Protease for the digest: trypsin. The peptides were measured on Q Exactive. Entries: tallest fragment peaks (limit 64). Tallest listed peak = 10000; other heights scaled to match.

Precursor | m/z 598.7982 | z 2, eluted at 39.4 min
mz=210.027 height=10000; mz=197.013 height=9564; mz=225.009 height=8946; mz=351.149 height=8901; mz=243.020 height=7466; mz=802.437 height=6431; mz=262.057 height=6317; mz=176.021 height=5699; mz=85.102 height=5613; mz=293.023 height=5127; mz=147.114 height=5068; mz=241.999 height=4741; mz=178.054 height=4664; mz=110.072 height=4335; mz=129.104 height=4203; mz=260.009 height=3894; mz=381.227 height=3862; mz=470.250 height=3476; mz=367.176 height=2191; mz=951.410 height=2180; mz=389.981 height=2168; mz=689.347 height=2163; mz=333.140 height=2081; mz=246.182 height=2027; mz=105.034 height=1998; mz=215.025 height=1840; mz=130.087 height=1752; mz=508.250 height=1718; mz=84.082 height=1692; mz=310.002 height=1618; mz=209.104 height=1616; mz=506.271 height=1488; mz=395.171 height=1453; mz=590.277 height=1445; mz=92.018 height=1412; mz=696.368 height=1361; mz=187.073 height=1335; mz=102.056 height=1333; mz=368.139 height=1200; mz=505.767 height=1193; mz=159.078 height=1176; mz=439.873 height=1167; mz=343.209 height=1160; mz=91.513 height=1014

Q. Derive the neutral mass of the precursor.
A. From (m/z − 1.00728) × 2 we get 1195.582 Da.

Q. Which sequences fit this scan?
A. ADAHLAENEVK
Confidence: confident

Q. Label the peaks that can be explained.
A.
84.082	imm K-NH3
102.056	imm E
110.072	imm H
129.104	y(1)-H2O
130.087	y(1)-NH3
147.114	y(1)
159.078	a(2)
187.073	b(2)
246.182	y(2)
367.176	a(4)
395.171	b(4)
470.250	y(8)^2+
505.767	y(9)^2+
506.271	y(9)^2+ M+1
508.250	b(5)
590.277	p-NH3^2+
689.347	y(6)
802.437	y(7)
951.410	b(9)

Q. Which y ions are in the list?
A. y1, y2, y6, y7, y8 and y9.